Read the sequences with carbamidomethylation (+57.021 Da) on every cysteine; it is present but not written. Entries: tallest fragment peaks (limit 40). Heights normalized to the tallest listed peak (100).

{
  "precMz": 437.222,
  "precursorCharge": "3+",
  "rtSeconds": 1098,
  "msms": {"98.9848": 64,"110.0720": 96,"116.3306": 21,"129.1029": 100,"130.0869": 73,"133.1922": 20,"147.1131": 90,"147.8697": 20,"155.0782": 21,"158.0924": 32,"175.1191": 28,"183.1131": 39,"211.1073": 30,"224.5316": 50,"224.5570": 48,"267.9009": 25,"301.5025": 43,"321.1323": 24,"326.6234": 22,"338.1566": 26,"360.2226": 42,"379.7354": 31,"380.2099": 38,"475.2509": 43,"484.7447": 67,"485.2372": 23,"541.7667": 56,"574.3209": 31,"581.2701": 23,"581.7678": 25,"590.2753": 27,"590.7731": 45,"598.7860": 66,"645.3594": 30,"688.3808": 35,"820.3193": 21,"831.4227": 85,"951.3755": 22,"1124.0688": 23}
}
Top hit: INGGHGEAVDNVK
Match confidence: 99%
Alternative assignments: -
Calculated mass: 1308.6422 Da
Matched intensity: 52%
Backbone bonds with an ion: 9 of 12
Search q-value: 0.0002
Neutral mass: 1308.644 Da
Order not shown by the fragments: G6-E7, N11-V12
What each peak is: 110.07 (immonium H); 129.10 (y1-H2O); 130.09 (y1-NH3); 147.11 (y1); 211.11 (b2-NH3); 360.22 (y3); 475.25 (y4); 484.74 (y9^2); 541.77 (y11^2); 574.32 (y5); 590.28 (y12-NH3^2); 598.79 (y12^2); 645.36 (y6); 831.42 (y8)

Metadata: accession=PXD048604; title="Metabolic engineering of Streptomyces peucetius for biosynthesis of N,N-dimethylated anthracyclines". This sample is of Streptomyces peucetius subsp. caesius origin. The proteins underwent trypsin digestion. Acquisition details: instrument Q Exactive HF, fragmentation HCD.